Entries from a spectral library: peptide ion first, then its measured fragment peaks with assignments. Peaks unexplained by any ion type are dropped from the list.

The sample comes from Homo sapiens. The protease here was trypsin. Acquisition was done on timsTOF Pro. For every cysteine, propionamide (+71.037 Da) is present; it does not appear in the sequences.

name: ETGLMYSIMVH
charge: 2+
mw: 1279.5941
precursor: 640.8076
Mz: [270.109, 288.120, 332.166, 364.187, 383.193, 386.188, 401.206, 495.230, 499.271, 514.233, 532.246, 586.302, 749.366, 880.406, 1050.509]
rel: [11, 14, 8, 8, 23, 27, 12, 19, 18, 16, 10, 65, 100, 86, 23]
ann: ["b3-H2O", "b3", "int. SIM", "int. YSI", "b4-H2O", "y3", "b4", "int. LMYS", "y4", "b5-H2O", "b5", "y5", "y6", "y7", "y9"]
Match confidence: 99%

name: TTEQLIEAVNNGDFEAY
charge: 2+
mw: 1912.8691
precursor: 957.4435
Mz: [401.145, 460.210, 529.232, 555.281, 573.290, 668.365, 686.370, 797.396, 815.325, 815.417, 886.454, 929.361, 967.517, 985.517, 1028.430, 1099.467, 1228.506, 1385.661]
rel: [12, 23, 18, 26, 99, 12, 100, 16, 24, 40, 84, 50, 14, 66, 16, 33, 25, 13]
ann: ["int. NNGD", "b4", "y4", "b5-H2O", "b5", "b6-H2O", "b6", "b7-H2O", "y7", "b7", "b8", "y8", "b9-H2O", "b9", "y9", "y10", "y11", "b13"]
Match confidence: 99%